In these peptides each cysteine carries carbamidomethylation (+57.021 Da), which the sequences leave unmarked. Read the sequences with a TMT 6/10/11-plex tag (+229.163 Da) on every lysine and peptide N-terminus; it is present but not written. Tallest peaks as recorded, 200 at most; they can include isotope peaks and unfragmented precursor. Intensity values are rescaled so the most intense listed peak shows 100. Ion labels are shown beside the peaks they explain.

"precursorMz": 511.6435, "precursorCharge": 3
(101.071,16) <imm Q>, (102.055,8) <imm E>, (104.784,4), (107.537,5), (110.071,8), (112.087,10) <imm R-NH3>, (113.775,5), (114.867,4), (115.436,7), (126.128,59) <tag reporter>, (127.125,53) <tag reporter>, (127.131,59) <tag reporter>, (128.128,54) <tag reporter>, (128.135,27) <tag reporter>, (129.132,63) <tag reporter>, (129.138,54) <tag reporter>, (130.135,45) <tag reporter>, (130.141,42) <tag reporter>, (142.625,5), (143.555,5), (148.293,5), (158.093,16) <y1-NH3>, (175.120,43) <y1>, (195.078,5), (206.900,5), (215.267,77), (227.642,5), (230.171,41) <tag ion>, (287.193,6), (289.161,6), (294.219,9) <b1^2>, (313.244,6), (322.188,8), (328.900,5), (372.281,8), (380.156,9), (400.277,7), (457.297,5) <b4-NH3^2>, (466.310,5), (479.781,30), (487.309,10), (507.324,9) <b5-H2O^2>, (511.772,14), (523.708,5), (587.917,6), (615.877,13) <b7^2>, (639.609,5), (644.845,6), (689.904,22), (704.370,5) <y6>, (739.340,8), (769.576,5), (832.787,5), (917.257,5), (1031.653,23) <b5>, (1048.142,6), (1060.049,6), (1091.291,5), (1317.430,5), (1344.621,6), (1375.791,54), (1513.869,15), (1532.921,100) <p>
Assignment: KLETTAQQR - 98%
Mods: only the fixed ones | Molecular formula: C60[13C]8H119N17[15N]2O20 | Explained intensity: 64% | Cleavages seen: 5 of 8 | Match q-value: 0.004 | Source protein: Bifunctional 3'-5' exonuclease/ATP-dependent helicase WRN (WRN, Q14191) | Residues: 5-13 | Residues the ladder does not order: L2-E3, A6-Q7

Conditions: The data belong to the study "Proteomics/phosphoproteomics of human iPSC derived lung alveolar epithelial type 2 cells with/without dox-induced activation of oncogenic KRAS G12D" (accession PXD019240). Species sampled: Homo sapiens. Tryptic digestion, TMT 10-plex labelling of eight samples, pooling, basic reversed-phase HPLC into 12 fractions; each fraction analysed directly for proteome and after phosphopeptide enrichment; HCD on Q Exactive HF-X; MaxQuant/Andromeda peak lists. Conditions of this sample: strain: iPSC line with NKX2-1 GFP and SFTPC tdTomato reporters; material: iPSC-derived alveolar epithelial type 2 cells; genotype: doxycycline-inducible KRAS G12D in AAVS1; extract: whole proteome; tmt mix: doxycycline vs vehicle. Digest: trypsin. MS/MS acquired on Q Exactive HF-X. Note that fragments of known charge are reported as if singly charged.